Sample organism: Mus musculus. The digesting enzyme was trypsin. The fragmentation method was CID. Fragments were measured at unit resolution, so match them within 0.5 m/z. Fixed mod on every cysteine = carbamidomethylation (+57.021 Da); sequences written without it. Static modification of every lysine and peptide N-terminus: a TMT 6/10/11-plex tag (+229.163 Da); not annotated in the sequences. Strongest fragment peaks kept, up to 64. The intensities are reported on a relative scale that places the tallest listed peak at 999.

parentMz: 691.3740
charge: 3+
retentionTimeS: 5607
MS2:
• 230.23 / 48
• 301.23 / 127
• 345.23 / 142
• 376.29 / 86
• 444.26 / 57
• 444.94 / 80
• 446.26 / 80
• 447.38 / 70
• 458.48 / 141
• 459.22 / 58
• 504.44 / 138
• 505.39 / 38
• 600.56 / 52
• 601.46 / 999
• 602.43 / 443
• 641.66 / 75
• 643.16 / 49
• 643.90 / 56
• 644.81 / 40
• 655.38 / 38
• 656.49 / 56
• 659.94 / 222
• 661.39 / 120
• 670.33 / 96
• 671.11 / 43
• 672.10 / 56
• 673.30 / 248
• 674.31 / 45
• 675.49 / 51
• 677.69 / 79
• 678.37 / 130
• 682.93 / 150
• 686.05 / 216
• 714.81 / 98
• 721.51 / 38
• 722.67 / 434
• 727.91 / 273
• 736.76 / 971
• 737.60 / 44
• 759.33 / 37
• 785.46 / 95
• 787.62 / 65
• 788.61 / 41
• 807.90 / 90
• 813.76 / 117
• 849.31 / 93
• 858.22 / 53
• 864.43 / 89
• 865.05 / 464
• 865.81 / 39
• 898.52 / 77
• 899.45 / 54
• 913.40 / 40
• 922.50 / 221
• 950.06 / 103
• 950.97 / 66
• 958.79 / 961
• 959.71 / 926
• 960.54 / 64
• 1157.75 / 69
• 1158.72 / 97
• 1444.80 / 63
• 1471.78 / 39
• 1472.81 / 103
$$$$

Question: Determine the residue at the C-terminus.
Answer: Lysine [K].

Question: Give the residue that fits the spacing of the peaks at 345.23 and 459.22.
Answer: For a gap of 113.99, the match is asparagine (N), with residue mass 114.04.

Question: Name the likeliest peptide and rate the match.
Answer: DNWNRPICSVPGAK - 0.99

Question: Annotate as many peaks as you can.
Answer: 376.29 is y1; 504.44 is y3; 601.46 is y4; 301.23 is y4++; 787.62 is y6; 1157.75 is y9; 714.81 is y11++; 807.90 is y12++; 864.43 is y13++; 345.23 is b1; 459.22 is b2; 759.33 is b4; 458.48 is b5++; 1471.78 is b10; 736.76 is b10++; 813.76 is b12++; 849.31 is b13++; 898.52 is b5-NH3; 505.39 is y3 iso1; 602.43 is y4 iso1; 788.61 is y6 iso1; 899.45 is b5-NH3 iso1

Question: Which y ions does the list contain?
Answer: y1, y3, y4, y6, y9, y11, y12 and y13.

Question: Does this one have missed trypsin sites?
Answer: No.